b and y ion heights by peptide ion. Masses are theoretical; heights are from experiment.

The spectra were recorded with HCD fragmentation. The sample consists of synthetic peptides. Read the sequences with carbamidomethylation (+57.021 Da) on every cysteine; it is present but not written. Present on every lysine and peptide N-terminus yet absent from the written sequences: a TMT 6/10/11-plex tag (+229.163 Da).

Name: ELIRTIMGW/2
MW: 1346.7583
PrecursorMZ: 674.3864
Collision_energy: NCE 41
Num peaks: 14
205.097 83 y_1
262.119 73 y_2
359.213 67 b_1
371.245 37 b_4 2+
393.159 12 y_3
421.768 19 b_5 2+
472.297 100 b_2
478.311 13 b_6 2+
543.831 12 b_7 2+
572.341 12 b_8 2+
585.381 88 b_3
876.476 23 y_7
955.614 10 b_6
989.560 73 y_8

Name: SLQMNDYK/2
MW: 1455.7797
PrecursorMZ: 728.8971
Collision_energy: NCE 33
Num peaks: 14
317.202 34 b_1
376.276 25 y_1
430.286 29 b_2
539.339 100 y_2
558.345 39 b_3
654.366 12 y_3
689.385 19 b_4
768.409 23 y_4
803.428 12 b_5
899.449 30 y_5
918.455 85 b_6
1027.508 20 y_6
1081.519 14 b_7
1140.592 18 y_7

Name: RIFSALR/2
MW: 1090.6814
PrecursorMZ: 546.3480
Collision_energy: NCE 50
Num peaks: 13
175.119 100 y_1
288.203 5 y_2
359.240 5 y_3
367.232 8 b_4 2+
386.271 17 b_1
402.750 2 b_5 2+
446.272 7 y_4
499.355 2 b_2
593.341 11 y_5
646.424 3 b_3
706.425 12 y_6
733.456 12 b_4
804.493 4 b_5